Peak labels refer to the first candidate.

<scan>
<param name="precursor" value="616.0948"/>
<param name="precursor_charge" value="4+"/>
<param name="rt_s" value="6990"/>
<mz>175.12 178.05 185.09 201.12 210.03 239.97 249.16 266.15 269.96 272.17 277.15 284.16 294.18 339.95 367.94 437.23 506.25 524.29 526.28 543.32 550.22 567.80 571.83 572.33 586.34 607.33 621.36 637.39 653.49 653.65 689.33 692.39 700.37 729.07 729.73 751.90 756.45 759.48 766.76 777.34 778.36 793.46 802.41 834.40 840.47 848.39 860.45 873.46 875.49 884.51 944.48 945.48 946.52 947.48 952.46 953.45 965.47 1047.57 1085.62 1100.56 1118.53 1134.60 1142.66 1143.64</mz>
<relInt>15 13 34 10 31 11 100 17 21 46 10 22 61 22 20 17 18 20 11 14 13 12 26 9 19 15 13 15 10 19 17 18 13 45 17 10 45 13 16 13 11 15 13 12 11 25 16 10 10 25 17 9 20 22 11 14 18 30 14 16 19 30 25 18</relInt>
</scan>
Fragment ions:
294.18  y2
506.25  y4
875.49  y7
1085.62  y9
543.32  y9(2+)
1142.66  y10
571.83  y10(2+)
621.36  y11(2+)
692.39  y13(2+)
729.07  y20(3+)
766.76  y21(3+)
277.15  b2
965.47  b8
572.33  b16(3+)
947.48  b8-H2O
249.16  a2
Proposed sequence: YIYNRSPAIAAVGPIKQLPDFK
Assignment confidence: 0.99
Mods: none
Precursor mass error: -1.1 ppm
Matched intensity: 33%
Bond coverage: 11 of 21
Source protein: Mitochondrial-processing peptidase subunit beta (PMPCB, O75439)
Protein positions: 457-478

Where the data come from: Species in the dataset: Homo sapiens and Mus musculus. Protease for the digest: trypsin. Data were collected on Q Exactive.